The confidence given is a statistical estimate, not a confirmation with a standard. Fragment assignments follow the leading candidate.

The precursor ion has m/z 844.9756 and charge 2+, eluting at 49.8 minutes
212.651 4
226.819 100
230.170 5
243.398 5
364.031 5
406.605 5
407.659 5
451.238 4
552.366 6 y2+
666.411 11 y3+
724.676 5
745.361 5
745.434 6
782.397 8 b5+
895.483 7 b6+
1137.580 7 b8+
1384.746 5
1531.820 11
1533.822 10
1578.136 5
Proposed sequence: [+304.2071]-AGGEYLQNTK[+304.2071]
Chance of being right: 0.90
Formula: C62[13C]14H123N15[15N]4O23
Calculated monoisotopic mass: 1687.9390 Da
Error: -1.4 ppm
Bonds covered: 4 of 9
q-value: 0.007
Taxon: Bdellovibrio bacteriovorus
Observed mass: 1687.937 Da

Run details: Origin (species): Bdellovibrio bacteriovorus HD100. Conditions of this sample: strain: HD100 and K-12 MG1655; material: cell pellet; genotype: wild type; medium: Ca/HEPES buffer. The digestion used trypsin. The mass spectrometer was Orbitrap Fusion Lumos.